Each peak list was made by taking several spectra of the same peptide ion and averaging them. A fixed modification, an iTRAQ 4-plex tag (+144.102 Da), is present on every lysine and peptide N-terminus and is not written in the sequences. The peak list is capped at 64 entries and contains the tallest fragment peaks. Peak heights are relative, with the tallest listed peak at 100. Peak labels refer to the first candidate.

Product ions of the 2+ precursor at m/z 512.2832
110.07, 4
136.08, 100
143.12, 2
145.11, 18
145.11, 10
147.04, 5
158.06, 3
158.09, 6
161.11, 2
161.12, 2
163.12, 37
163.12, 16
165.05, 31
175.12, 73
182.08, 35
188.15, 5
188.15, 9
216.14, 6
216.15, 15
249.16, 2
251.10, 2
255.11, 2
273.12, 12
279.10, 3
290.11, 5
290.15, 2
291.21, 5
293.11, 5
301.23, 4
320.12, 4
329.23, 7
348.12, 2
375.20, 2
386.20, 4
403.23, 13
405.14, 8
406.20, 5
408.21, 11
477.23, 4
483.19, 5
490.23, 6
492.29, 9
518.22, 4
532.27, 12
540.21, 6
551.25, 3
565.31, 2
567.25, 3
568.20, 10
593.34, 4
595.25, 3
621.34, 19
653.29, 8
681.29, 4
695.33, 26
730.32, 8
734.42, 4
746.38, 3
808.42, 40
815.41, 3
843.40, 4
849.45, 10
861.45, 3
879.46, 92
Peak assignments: Y immonium = 136.08 | y1 = 175.12 | y6 = 808.42 | y5 = 695.33 | b4 = 621.34 | intact tag = 145.11 | b1 = 216.15 | y3 = 403.23 | y4 = 532.27 | y2-NH3 = 273.12 | b6 = 849.45 | a1 = 188.15 | b3 = 492.29 | b2 = 329.23 | y1-NH3 = 158.09 | internal-LYE = 406.20 | internal-YE = 293.11 | y3-NH3 = 386.20 | a4 = 593.34 | a2 = 301.23 | b5 = 734.42 | y2 = 290.15
Peptide call: ALYELDR - 0.99
Modifications: only the fixed ones
Formula: C43[13C]3H74N11[15N]O14
Monoisotopic mass: 1022.5518 Da

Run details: The sample was obtained from Plasmodium falciparum. Tandem mass spectra were obtained by HCD.